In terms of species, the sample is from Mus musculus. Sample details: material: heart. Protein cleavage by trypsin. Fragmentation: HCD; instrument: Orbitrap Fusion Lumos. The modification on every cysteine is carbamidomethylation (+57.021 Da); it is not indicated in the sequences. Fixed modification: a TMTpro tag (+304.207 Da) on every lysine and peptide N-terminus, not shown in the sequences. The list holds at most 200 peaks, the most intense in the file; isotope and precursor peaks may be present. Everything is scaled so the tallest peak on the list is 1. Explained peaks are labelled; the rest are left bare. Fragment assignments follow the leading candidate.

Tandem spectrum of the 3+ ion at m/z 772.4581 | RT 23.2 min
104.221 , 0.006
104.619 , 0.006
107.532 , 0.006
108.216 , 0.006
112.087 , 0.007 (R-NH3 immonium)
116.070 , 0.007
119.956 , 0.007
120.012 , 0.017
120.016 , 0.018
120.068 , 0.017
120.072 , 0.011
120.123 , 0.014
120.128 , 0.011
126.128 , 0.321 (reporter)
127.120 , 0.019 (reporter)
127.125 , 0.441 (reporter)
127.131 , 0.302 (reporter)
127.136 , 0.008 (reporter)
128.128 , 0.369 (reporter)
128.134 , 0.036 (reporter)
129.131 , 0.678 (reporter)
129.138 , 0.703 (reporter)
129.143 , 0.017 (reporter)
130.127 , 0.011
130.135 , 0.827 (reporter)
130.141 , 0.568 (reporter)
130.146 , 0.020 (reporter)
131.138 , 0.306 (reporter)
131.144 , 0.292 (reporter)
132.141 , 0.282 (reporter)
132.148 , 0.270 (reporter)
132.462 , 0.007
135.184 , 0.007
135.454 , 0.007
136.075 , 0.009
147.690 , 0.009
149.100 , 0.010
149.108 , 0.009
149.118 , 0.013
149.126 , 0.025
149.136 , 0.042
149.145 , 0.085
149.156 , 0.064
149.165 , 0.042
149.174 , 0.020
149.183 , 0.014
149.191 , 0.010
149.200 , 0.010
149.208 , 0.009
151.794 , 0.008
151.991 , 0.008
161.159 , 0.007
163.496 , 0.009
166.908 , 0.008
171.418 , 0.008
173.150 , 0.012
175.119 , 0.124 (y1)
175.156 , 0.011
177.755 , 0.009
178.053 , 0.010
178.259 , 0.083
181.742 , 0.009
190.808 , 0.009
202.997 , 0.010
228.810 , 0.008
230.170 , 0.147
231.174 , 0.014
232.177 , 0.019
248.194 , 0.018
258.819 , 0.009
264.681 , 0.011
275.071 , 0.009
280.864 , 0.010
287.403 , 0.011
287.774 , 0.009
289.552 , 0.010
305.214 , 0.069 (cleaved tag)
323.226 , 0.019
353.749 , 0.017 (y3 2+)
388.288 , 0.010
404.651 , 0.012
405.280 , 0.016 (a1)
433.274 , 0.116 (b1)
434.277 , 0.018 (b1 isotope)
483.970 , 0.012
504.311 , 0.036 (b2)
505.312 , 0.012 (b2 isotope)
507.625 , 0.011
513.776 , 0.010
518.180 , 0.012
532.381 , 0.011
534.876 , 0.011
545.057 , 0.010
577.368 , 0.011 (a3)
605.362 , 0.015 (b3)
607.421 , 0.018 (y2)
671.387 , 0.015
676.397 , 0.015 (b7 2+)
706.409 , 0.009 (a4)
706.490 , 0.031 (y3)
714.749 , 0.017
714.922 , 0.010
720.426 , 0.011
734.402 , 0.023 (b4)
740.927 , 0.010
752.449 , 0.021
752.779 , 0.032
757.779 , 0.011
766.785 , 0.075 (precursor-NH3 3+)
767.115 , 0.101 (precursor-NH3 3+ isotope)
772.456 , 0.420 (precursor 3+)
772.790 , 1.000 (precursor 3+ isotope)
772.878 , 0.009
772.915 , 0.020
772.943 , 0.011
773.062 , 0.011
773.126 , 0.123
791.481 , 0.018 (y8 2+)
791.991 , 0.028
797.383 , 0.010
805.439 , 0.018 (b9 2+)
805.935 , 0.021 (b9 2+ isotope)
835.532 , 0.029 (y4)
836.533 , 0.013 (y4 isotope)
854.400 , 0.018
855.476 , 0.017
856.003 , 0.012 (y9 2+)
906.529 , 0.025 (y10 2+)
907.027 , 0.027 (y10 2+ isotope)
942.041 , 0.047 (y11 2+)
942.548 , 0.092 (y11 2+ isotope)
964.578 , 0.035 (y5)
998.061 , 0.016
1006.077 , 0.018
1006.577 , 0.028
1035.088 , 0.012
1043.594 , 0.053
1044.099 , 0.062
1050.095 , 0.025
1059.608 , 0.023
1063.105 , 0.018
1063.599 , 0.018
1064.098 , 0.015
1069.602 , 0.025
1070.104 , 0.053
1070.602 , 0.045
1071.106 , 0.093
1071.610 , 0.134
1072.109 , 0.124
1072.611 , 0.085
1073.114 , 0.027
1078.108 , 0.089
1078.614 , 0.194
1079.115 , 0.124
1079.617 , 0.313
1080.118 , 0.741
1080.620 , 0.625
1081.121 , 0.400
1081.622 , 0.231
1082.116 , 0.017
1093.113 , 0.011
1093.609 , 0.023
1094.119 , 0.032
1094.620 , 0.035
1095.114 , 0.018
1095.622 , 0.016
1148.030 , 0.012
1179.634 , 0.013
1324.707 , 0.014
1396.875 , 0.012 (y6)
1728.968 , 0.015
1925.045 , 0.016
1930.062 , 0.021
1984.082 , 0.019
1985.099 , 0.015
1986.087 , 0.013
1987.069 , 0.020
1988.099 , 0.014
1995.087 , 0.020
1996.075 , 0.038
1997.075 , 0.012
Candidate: QATENAKEEVKR
Reliability: 99%
PTMs: only the fixed ones
Calculated mass: 2314.3426 Da
Matched intensity: 59%
Bond coverage: 10 of 11
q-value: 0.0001
Protein match: Elongation factor 1-gamma (Eef1g, Q9D8N0)
Taxon: Mus musculus
Measured neutral mass: 2314.352 Da